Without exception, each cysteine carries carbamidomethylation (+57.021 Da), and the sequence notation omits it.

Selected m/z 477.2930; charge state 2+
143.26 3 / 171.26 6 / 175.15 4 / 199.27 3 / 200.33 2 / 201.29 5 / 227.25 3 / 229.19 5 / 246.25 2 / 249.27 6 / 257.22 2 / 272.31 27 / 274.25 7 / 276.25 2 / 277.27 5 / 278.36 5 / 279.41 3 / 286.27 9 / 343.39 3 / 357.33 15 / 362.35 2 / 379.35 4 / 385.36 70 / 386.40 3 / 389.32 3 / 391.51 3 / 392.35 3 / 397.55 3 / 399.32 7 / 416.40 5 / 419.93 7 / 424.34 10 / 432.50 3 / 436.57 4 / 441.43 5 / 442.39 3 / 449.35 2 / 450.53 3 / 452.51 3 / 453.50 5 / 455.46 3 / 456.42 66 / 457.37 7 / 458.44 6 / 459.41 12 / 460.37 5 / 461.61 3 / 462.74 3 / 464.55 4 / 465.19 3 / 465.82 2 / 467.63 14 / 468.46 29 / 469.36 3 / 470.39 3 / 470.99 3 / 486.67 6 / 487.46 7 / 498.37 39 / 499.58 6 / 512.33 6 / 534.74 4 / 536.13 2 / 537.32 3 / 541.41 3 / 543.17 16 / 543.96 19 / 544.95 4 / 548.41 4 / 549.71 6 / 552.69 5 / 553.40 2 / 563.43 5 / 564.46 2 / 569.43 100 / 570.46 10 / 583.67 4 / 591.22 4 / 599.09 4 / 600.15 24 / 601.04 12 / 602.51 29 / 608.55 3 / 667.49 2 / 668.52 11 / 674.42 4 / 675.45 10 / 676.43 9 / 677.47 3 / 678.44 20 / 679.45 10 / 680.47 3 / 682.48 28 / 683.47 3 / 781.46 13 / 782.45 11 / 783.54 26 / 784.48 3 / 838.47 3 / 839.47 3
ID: VADVIAIPR (0.99)
Modified residues: none
Elemental formula: C43H76N12O12
Calculated monoisotopic mass: 952.5706 Da
Explained intensity: 50%
Cleavages seen: 7 of 8
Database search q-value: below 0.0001
Peaks accounted for:
* 143.26 = a2
* 171.26 = b2
* 175.15 = y1
* 272.31 = y2
* 286.27 = b3
* 357.33 = a4
* 385.36 = y3
* 386.40 = y3 iso1
* 456.42 = y4
* 457.37 = y4 iso1
* 468.46 = prec-H2O^2
* 498.37 = b5
* 569.43 = y5
* 570.46 = y5 iso1
* 668.52 = y6
* 682.48 = b7
* 683.47 = b7 iso1
* 783.54 = y7
* 784.48 = y7 iso1

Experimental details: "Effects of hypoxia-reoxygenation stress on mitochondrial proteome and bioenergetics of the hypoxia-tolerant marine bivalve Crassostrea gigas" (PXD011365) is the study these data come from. This sample is of Magallana gigas origin. The protease here was trypsin. Fragments were measured at unit resolution, so match them within 0.5 m/z.